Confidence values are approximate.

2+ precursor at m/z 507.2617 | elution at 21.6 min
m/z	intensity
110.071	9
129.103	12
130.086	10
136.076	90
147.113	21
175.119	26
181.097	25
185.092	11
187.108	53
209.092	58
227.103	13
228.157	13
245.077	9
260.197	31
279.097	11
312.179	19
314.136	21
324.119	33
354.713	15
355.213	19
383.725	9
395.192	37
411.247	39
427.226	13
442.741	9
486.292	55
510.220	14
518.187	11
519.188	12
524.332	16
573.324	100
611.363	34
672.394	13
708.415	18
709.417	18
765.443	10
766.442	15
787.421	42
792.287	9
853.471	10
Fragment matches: 147.113 -> y1 +K, 260.197 -> y2 +I, 486.292 -> y4 +PE, 573.324 -> y5 +S, 672.394 -> y6 +V, 787.421 -> y7 +D, 442.741 -> y8^2 +P, 227.103 -> b2 +EP, 129.103 -> y1-H2O, 130.086 -> y1-NH3, 209.092 -> b2-H2O, 324.119 -> b3-H2O, 510.220 -> b5-H2O, 314.136 -> a3, 185.092 -> internal-SP, 187.108 -> internal-VS
Best hit: EPDVSPEIK [70%]; EPDVSPELK [30%]
Precursor neutral mass: 1012.509 Da
Apparently also in the isolation window: QEYDESGPSIVHR (3+), giving 175.119 -> y1, 312.179 -> y2, 411.247 -> y3, 524.332 -> y4, 611.363 -> y5, 708.415 -> y6

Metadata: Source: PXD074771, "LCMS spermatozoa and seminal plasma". Species sampled: Equus caballus. Experimental condition: material: spermatozoa (semen pellet). Digestion enzyme: trypsin. Measured on Q Exactive HF (HCD).